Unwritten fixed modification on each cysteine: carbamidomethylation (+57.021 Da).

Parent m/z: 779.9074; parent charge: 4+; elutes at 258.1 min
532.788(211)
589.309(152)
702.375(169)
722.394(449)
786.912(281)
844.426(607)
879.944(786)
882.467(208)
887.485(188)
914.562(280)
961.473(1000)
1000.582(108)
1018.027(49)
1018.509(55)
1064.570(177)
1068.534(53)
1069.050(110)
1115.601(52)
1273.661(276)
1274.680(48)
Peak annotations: y6 = 702.38, y14++ = 722.39, y15++ = 786.91, y16++ = 844.43, y17++ = 879.94, b9 = 882.47, y8 = 887.49, y18++ = 961.47, y9 = 1000.58, y19++ = 1018.03, b11-H2O = 1064.57, y20++ = 1068.53, y10 = 1115.60, y12 = 1273.66
Matches:
1. VIGGNLQAEVTLYADEGLSADLGKLGDELR (0.90)
PTMs: none
Monoisotopic mass: 3115.6037 Da
Error: -1.0 ppm
Share of listed intensity explained: 84%
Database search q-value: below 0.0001
Protein: Isoleucine--tRNA ligase (ileS, Q88Q92)
Precursor neutral mass: 3115.600 Da
Residues whose order the peaks leave open: V1-E9, G17-L18, S19-A20, G23-K24, L25-R30

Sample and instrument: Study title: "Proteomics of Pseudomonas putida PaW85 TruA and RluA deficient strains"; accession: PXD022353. Sample source (organism): Pseudomonas putida KT2440. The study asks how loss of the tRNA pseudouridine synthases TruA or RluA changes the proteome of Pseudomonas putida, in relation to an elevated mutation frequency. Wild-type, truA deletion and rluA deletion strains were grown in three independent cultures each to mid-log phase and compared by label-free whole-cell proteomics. Conditions of this sample: strain: PaW85 (KT2440 isogenic); material: whole cells; genotype: rluA deletion; medium: M9 glucose + casamino acids; time: mid-log phase. Protein cleavage by trypsin. Spectra from LTQ Orbitrap XL.